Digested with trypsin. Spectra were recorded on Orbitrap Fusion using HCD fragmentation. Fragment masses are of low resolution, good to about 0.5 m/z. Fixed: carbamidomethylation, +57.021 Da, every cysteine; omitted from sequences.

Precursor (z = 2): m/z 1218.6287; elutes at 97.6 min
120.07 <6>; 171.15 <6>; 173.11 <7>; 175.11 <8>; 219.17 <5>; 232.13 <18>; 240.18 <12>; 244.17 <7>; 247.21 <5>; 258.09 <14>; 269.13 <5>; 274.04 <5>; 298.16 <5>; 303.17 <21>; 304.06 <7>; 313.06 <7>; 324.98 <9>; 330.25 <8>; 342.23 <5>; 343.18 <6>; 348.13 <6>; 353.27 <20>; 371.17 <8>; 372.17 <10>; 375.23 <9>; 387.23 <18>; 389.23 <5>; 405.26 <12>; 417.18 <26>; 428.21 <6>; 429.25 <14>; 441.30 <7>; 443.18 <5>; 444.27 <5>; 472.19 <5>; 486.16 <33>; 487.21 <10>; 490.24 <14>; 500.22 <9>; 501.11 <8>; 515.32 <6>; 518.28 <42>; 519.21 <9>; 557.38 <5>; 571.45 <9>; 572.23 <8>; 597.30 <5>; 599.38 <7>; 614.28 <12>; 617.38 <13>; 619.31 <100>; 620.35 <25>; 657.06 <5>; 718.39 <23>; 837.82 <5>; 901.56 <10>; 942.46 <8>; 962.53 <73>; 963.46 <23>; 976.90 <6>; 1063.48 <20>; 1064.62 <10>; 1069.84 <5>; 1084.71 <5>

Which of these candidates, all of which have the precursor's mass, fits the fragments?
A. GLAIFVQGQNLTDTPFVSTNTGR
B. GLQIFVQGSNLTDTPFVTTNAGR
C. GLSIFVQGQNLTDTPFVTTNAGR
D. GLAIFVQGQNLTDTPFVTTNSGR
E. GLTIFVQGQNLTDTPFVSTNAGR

Choose C, GLSIFVQGQNLTDTPFVTTNAGR. Per candidate, the matched b and y ions number 4 for A, 11 for B, 13 for C, 4 for D and 6 for E.

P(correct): 0.99
Annotated peaks: 619.31 is y6 | 962.53 is y9 | 518.28 is y5 or b5 | 417.18 is y4 | 620.35 is y6 isotope | 963.46 is y9 isotope | 718.39 is y7 | 303.17 is y3 | 353.27 is b4-H2O | 1063.48 is y10 | 232.13 is y2 | 490.24 is a5 | 258.09 is b3 | 617.38 is b6 | 240.18 is b3-H2O | 1064.62 is y10 isotope | 901.56 is y17-H2O++ | 500.22 is y5-H2O or b5-H2O | 175.11 is y1 | 371.17 is b4 | 599.38 is b6-H2O | 171.15 is b2 | 120.07 is Imm-F | 343.18 is a4